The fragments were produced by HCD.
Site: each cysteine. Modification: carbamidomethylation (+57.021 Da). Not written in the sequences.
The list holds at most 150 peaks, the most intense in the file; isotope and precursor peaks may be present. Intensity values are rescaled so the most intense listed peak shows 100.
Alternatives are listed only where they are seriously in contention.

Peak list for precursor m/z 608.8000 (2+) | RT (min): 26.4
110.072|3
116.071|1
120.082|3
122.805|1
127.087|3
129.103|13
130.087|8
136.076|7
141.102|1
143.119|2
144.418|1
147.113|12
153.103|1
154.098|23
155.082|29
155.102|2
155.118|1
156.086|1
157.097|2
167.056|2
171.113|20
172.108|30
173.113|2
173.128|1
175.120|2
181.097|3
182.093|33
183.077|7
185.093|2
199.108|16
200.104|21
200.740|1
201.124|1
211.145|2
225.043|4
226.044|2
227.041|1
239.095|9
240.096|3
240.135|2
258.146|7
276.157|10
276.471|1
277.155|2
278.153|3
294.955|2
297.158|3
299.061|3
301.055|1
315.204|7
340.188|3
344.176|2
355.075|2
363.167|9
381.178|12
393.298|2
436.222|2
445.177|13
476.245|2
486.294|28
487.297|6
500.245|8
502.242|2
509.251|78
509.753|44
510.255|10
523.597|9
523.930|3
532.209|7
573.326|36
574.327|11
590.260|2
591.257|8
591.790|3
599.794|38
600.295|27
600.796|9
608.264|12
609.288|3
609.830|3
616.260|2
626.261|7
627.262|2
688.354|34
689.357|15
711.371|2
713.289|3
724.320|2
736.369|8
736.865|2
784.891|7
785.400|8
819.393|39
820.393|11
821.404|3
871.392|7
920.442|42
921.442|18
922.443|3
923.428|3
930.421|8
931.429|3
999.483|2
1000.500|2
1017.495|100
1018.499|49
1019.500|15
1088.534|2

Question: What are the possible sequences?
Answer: QAPTMDSPLEK
Probability: 99%

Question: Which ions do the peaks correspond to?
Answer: 147.113 [y(1)]; 276.157 [y(2)]; 486.294 [y(4)]; 573.326 [y(5)]; 688.354 [y(6)]; 819.393 [y(7)]; 920.442 [y(8)]; 1017.495 [y(9)]; 509.251 [y(9) 2+]; 1088.534 [y(10)]; 200.104 [b(2)]; 297.158 [b(3)]; 129.103 [y(1)-H2O]; 130.087 [y(1)-NH3]; 258.146 [y(2)-H2O]; 999.483 [y(9)-H2O]; 500.245 [y(9)-H2O 2+]; 182.093 [b(2)-H2O]; 183.077 [b(2)-NH3]; 381.178 [b(4)-NH3]; 626.261 [b(6)-H2O]; 713.289 [b(7)-H2O]; 923.428 [b(9)-H2O]; 172.108 [a(2)]; 599.794 [precursor-H2O 2+]; 157.097 [internal SP-CO]; 171.113 [internal PT-CO]; 181.097 [internal PT-H2O]; 185.093 [internal SP]; 199.108 [internal PT]; 211.145 [internal PL]; 340.188 [internal PLE]; 445.177 [internal PTMD]; 532.209 [internal PTMDS]; 173.113 [a(2) M+1]; 487.297 [y(4) M+1]; 509.753 [y(9) 2+ M+1]; 510.255 [y(9) 2+ M+2]; 574.327 [y(5) M+1]; 600.295 [precursor-H2O 2+ M+1]; 600.796 [precursor-H2O 2+ M+2]; 627.262 [b(6)-H2O M+1]; 689.357 [y(6) M+1]; 820.393 [y(7) M+1]; 821.404 [y(7) M+2]; 921.442 [y(8) M+1]; 922.443 [y(8) M+2]; 1018.499 [y(9) M+1]; 1019.500 [y(9) M+2]